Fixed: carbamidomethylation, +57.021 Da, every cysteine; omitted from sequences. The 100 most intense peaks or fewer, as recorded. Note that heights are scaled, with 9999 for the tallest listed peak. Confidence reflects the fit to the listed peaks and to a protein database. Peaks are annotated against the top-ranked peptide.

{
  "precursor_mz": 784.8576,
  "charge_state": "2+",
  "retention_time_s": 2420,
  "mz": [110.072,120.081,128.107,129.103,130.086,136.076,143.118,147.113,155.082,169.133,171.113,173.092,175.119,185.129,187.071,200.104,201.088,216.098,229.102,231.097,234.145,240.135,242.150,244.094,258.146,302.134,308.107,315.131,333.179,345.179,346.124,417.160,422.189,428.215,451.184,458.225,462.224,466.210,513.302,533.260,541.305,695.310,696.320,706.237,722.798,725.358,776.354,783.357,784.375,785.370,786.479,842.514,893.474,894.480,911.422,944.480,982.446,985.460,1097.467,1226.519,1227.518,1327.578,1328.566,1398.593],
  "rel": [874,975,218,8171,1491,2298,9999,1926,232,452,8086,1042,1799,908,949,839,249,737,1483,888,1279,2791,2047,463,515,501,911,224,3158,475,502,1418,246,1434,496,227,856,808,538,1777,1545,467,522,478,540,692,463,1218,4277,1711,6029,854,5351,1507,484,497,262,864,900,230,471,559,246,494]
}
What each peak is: 333.179 = y3 +KEG, 462.224 = y4 +E, 533.260 = y5 +A, 696.320 = y6 +Y, 911.422 = y8 +QS, 982.446 = y9 +A, 1097.467 = y10 +D, 1226.519 = y11 +E, 1327.578 = y12 +T, 1398.593 = y13 +A, 171.113 = b2 +AV, 242.150 = b3 +A, 187.071 = y2-H2O, 143.118 = a2, 776.354 = precursor-NH3²⁺, 302.134 = internal ATE, 315.131 = internal DAQ, 346.124 = internal TED, 417.160 = internal ATED, 451.184 = internal SYAE, 458.225 = internal AEKE, 136.076 = imm. Y
Peptide candidates:
1. AVATEDAQSYAEKEG 99%
Modifications: none; Theoretical neutral mass: 1567.7002 Da; Precursor mass error: +0.3 ppm; Backbone bonds with an ion: 10 of 14; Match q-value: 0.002; Measured neutral mass: 1567.701 Da; Order not shown by the fragments: A1-V2, Q8-S9, K13-G15

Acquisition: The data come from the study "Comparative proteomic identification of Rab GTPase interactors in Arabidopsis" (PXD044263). Sample source (organism): Arabidopsis thaliana. Sample conditions: strain: Col-0; material: roots; treatment: naphthyl acetic acid; dose: 5 µM; time: 3 days after treatment (17 days growth); medium: 0.3x Murashige and Skoog, 1% sucrose, liquid; extract: anti-GFP co-immunoprecipitation of crosslinked microsomes. Digestion of the proteins employed trypsin. Measurements were performed with Q Exactive as the instrument.